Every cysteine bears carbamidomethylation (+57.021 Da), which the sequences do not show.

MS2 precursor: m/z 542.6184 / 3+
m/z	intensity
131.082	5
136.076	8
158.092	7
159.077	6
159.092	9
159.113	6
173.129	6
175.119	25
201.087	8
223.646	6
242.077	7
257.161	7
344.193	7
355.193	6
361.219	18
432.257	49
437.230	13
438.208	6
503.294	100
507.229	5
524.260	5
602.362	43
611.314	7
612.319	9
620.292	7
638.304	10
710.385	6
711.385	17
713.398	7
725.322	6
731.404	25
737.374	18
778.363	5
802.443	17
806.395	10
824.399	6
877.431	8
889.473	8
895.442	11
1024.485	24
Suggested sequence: WIHSNVSAEVAASVR, very high
Mods: none
Formula: C71H112N22O22
Explained intensity: 86%
Backbone bonds with an ion: 11 of 14
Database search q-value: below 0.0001
From protein: Triosephosphate isomerase, cytosolic (KK1_013950, A0A151SUT3)
Protein positions: 192-206
Neutral mass: 1624.833 Da
Peak labels: 131.08 = internal-SA-CO, 158.09 = y1-NH3, 159.08 = internal-SA, 159.09 = Imm-W, 175.12 = y1, 201.09 = internal-AE, 257.16 = y2-NH3, 344.19 = y3-NH3, 361.22 = y3, 432.26 = y4, 437.23 = b3, 438.21 = internal-HSNV, 503.29 = y5, 524.26 = b4, 602.36 = y6, 620.29 = b5-H2O, 638.30 = b5, 711.39 = y14-H2O^2, 713.40 = y7-H2O, 731.40 = y7, 737.37 = b6, 802.44 = y8, 806.40 = b7-H2O, 824.40 = b7, 877.43 = b8-H2O, 889.47 = y9, 895.44 = b8, 1024.49 = b9

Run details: The sample was taken from Cajanus cajan. Experimental condition: material: leaf. Protease used: trypsin. Instrument for these spectra: Q Exactive HF.